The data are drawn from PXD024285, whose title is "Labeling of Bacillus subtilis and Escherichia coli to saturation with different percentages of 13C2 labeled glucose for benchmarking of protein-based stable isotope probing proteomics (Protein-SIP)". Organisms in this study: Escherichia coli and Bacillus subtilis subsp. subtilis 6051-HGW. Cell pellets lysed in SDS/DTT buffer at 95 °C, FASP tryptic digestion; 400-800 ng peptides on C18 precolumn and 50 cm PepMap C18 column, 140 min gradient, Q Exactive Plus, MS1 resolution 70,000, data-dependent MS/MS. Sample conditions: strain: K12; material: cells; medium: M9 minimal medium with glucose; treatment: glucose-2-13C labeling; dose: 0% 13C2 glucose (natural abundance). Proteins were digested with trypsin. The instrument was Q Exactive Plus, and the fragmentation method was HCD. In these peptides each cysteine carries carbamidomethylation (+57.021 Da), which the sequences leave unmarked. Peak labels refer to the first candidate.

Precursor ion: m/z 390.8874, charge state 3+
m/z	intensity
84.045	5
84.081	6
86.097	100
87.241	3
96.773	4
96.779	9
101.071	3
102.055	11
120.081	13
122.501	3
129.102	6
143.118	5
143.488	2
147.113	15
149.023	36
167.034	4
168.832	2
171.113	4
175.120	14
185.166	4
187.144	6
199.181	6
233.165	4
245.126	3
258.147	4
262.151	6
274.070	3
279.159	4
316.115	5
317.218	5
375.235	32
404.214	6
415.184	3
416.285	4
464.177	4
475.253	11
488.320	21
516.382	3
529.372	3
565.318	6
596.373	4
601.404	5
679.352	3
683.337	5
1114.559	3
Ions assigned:
  84.045 Imm-Q-NH3
  86.097 Imm-L/I
  101.071 a1
  175.120 y1
  245.126 y2-NH3
  262.151 y2
  375.235 y3
  488.320 y4
  601.404 y5
  683.337 b7
Putative peptide: QDGPTALILSR
P(correct): 99%
Modified residues: none
Precursor mass error: -0.1 ppm
Explained intensity: 48%
Organism: Escherichia coli
Residues the ladder does not order: Q1-A6